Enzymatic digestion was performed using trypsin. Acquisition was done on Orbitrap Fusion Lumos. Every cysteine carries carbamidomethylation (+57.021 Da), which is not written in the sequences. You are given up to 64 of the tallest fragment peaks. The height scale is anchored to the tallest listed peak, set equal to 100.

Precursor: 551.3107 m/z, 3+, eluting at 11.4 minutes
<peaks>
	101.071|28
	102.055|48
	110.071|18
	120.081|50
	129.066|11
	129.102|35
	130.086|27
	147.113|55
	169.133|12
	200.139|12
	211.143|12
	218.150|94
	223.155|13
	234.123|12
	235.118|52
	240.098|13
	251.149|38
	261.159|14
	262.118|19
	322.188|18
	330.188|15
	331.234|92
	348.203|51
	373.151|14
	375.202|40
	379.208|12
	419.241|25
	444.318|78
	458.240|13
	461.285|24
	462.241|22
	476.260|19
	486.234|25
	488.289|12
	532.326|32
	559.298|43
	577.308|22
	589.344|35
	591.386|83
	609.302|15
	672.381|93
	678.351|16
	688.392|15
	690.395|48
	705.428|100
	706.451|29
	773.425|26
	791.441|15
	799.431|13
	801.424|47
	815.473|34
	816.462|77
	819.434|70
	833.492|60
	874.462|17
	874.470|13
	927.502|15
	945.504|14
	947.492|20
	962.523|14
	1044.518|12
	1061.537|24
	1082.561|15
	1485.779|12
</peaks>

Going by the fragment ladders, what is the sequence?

Precursor: m/z 551.3107; charge: 3+; neutral mass: 1650.910 Da.

y series, C-terminal residue first, counted from water plus a proton (19.018):
y1 147.113: +128.095 = K
y2 218.150: +71.037 = A
y3 331.234: +113.084 = L/I
y4 444.318: +113.084 = L/I
y5 591.386: +147.068 = F
y6 705.428: +114.042 = N
y7 833.492: +128.064 = Q
y8 962.523: +129.031 = E
Step from the final y ion to the whole peptide (MH+): 689.39 = a gap of unknown composition

b ladder from the N-terminus, baseline proton = 1.007:
b2 211.143: +210.136 = possibly L/I + P (order not shown)
b3 348.203: +137.060 = H
b4 461.285: +113.082 = L/I
b5 532.326: +71.041 = A
b6 589.344: +57.018 = G
b7 690.395: +101.051 = T
b8 819.434: +129.039 = E
b9 947.492: +128.058 = Q
b10 1061.537: +114.045 = N

Result: <gap 210.136>HLAGTEQNFLLAK, incomplete where a mass is shown. I and L are not distinguished.

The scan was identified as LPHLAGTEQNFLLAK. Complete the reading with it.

Gap 210.136 -> LP (210.137)
The peptide's calculated mass is 1650.909 Da.

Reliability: firm, 99%
Labelled peaks:
- imm(Q), 101.071
- imm(E), 102.055
- imm(H), 110.071
- imm(F), 120.081
- int. AG, 129.066
- y1-H2O, 129.102
- y1-NH3, 130.086
- y1, 147.113
- y2-H2O, 200.139
- b2, 211.143
- y2, 218.150
- int. HL-CO, 223.155
- int. NF-CO, 234.123
- int. PH, 235.118
- int. HL, 251.149
- int. FL, 261.159
- int. NF, 262.118
- int. HLA, 322.188
- b3-H2O, 330.188
- y3, 331.234
- b3, 348.203
- int. NFL, 375.202
- int. HLAG, 379.208
- int. PHLA, 419.241
- y4, 444.318
- b4, 461.285
- int. PHLAG, 476.260
- int. NFLL, 488.289
- b5, 532.326
- int. PHLAGT, 577.308
- b6, 589.344
- y5, 591.386
- b7-H2O, 672.381
- b7, 690.395
- y6, 705.428
- a8, 791.441
- b8-H2O, 801.424
- y7-NH3, 816.462
- b8, 819.434
- y7, 833.492
- y8-NH3, 945.504
- b9, 947.492
- y8, 962.523
- b10-NH3, 1044.518
- b10, 1061.537